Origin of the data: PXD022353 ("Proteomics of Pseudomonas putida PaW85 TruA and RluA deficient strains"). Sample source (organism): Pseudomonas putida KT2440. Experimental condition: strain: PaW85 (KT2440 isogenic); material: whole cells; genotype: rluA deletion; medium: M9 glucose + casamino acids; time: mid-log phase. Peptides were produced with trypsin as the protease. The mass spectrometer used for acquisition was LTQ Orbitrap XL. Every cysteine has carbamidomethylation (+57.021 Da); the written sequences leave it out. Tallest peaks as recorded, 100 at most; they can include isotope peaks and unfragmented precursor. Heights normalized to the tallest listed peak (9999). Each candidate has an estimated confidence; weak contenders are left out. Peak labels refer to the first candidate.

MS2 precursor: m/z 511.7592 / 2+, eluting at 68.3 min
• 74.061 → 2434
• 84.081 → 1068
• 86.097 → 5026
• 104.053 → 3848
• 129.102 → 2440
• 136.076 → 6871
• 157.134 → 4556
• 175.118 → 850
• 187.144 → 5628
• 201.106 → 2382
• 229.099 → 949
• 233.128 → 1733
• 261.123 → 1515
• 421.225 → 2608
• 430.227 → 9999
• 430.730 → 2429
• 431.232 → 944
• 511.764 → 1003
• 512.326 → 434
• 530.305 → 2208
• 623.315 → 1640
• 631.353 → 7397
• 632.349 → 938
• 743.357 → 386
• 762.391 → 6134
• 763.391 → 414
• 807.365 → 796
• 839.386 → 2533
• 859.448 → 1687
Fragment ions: 430.227 y8(2+), 631.353 y6, 136.076 Y immonium, 762.391 y7, 104.053 M immonium, 421.225 y8-H2O(2+), 74.061 T immonium, 430.730 y8(2+) M+1, 201.106 int. PM-CO, 530.305 y5, 233.128 a2, 859.448 y8, 261.123 b2, 229.099 int. PM, 431.232 y8(2+) M+2, 175.118 y1, 763.391 y7 M+1
Best match: YPMTVQGAR (firm)
Elemental formula: C44H71N13O13S
Calculated mass: 1021.5015 Da
Species: Pseudomonas putida